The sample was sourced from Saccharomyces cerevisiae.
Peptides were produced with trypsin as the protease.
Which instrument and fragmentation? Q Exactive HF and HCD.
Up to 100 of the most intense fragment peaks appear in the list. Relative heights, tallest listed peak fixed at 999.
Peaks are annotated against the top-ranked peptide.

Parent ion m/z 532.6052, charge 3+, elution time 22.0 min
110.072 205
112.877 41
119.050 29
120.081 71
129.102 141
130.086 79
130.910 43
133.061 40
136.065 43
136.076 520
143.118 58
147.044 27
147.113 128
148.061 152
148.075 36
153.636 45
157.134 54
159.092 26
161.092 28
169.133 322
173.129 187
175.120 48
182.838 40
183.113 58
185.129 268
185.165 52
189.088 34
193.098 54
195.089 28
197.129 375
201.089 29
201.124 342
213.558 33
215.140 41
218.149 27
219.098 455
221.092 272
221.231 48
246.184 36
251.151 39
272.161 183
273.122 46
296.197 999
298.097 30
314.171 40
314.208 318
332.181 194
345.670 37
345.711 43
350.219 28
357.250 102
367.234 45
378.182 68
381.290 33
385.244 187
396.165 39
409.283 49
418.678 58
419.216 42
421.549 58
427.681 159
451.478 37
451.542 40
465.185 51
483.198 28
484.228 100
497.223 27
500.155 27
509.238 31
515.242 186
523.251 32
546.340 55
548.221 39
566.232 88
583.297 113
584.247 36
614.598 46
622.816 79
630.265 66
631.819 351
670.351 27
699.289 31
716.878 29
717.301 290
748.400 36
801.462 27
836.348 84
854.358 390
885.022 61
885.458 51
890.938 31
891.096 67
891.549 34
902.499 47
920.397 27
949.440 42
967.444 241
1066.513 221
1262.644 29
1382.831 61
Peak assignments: 296.197 -> int PVV, 136.076 -> immonium Y, 854.358 -> y7, 631.819 -> y11++, 201.124 -> y2-NH3, 717.301 -> y6, 221.092 -> b2, 967.444 -> y8, 1066.513 -> y9, 110.072 -> immonium H, 515.242 -> y4, 427.681 -> y7++, 129.102 -> y1-H2O, 147.113 -> y1, 583.297 -> y10++, 484.228 -> y8++, 836.348 -> y7-H2O, 622.816 -> y11-H2O++, 130.086 -> y1-NH3, 378.182 -> y3, 630.265 -> y5, 421.549 -> y11+++, 418.678 -> y7-H2O++, 546.340 -> int PVVLH, 193.098 -> a2, 409.283 -> int IPVV, 367.234 -> int GIPV, 949.440 -> y8-H2O, 699.289 -> y6-H2O, 1262.644 -> y11, 716.878 -> y13++, 350.219 -> int VLH, 500.155 -> int SDHC[Carbamidomethyl], 218.149 -> y2
Interpretation: YGIPVVLHSDHC[Carbamidomethyl]AK (99%)
Mods: carbamidomethylation on C12
Elemental formula: C71H110N20O20S
Calculated mass: 1594.7926 Da
Bond coverage: 13 of 13
Protein's organism: Saccharomyces cerevisiae
Measured neutral mass: 1594.794 Da
Cleavage: one end was not made by the enzyme
Residues whose order the peaks leave open: none